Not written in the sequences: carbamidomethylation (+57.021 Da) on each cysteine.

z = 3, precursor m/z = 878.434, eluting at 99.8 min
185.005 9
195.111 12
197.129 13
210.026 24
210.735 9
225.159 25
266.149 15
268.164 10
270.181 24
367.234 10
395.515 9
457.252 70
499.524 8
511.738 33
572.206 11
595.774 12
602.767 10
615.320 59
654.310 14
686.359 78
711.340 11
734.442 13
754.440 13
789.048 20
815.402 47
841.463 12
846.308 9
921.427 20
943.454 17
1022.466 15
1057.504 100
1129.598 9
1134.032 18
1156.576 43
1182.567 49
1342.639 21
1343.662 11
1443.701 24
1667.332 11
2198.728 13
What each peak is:
  457.25 y5
  615.32 y7 +GT
  686.36 y8 +A
  815.40 y9 +E
  943.45 y10 +Q
  1057.50 y11 +N
  1156.58 y12 +V
  1342.64 y13 +W
  1443.70 y14 +T
  1134.03 y22^2+
  1182.57 y23^2+ +P
  270.18 b3 +VAV
  367.23 b4 +P
  195.11 int. PP
  197.13 int. VP
  266.15 int. PPA
  268.16 int. AVP
Likeliest peptide: VAVPPALGCSTHTWVNQEAGTPGGAR (fairly confident)
Chemical formula: C113H177N35O36S
Share of listed intensity explained: 65%
Backbone bonds with an ion: 11 of 25
Organism: Leishmania tarentolae

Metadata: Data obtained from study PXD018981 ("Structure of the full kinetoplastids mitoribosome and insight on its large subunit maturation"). The study covers Leishmania tarentolae and Trypanosoma cruzi cruzi. Proteins were subjected to digestion with trypsin. The fragmentation method was HCD, and the measurements were made on Q Exactive.